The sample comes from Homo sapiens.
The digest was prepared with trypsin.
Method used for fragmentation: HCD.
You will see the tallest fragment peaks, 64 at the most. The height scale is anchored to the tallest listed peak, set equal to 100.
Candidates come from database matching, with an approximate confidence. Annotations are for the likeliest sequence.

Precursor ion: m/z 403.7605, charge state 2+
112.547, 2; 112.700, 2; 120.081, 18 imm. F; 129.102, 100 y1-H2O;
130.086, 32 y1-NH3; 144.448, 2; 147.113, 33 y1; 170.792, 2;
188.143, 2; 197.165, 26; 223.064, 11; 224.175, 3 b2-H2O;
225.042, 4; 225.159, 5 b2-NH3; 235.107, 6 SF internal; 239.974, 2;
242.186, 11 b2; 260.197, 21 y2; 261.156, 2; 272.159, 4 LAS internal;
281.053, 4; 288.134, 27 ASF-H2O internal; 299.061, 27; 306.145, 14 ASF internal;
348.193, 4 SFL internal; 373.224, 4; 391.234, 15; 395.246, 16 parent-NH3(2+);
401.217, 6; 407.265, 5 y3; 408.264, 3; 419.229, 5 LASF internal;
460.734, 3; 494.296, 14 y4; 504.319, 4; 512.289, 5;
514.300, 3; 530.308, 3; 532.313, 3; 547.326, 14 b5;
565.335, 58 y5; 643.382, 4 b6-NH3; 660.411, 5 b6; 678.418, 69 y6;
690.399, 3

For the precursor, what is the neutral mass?
M = (m/z − 1.00728) × 2 = 805.506 Da.

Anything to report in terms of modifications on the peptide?
No, nothing to report.

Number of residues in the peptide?
It has 7 residues.

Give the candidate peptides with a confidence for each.
KLASFLK, confident

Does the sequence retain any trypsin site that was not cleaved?
After K1; 1 in total.

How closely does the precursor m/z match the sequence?
The deviation from the calculated m/z of 403.7604 is +0.3 ppm.